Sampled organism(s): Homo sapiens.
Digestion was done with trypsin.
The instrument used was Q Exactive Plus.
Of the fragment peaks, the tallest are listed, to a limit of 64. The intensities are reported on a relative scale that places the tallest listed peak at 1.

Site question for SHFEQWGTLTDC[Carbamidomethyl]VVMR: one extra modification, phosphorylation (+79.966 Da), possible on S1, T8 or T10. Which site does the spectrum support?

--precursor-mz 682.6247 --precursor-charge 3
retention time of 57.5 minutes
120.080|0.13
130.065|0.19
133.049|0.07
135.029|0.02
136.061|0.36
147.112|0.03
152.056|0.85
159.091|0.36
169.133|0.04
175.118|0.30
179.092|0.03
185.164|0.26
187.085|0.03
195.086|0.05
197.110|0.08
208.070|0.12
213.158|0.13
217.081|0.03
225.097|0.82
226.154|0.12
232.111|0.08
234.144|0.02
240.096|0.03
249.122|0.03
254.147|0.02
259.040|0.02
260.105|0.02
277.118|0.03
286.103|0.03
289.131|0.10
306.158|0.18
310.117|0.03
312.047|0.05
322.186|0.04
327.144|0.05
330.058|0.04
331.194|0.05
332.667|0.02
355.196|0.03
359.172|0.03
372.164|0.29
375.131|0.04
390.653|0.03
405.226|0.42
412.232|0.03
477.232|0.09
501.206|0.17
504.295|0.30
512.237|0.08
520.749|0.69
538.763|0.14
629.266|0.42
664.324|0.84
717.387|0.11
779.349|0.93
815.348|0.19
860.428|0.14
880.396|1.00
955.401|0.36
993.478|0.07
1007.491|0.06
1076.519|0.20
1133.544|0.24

Supporting ion data: y_7 at 880.396 and y_8 at 993.478. Fit: T8, not T10. Modification at T8 explains b_2 at 225.097, b_3 at 372.164 and b_5 at 629.266; modification at S1 does not. Assigned site T8: SHFEQWGT[Phospho]LTDC[Carbamidomethyl]VVMR.

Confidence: 99%
Matched peaks: {"175.118": "y_1 +R", "306.158": "y_2 +M", "405.226": "y_3 +V", "504.295": "y_4 +V", "664.324": "y_5 +C[Carbamidomethyl]", "332.667": "y_5++", "779.349": "y_6 +D", "880.396": "y_7 +T", "993.478": "y_8 +L", "225.097": "b_2 +SH", "372.164": "b_3 +F", "501.206": "b_4 +E", "629.266": "b_5 +Q", "815.348": "b_6 +W", "289.131": "y_2-NH3", "1076.519": "y_9-H3PO4", "538.763": "y_9-H3PO4++", "1133.544": "y_10-H3PO4", "955.401": "b_8-H3PO4", "217.081": "internal TD", "232.111": "internal C[Carbamidomethyl]V-CO", "249.122": "internal FE-CO", "260.105": "internal C[Carbamidomethyl]V", "277.118": "internal FE", "359.172": "internal C[Carbamidomethyl]VV", "375.131": "internal DC[Carbamidomethyl]V", "120.080": "imm(F)", "159.091": "imm(W)"}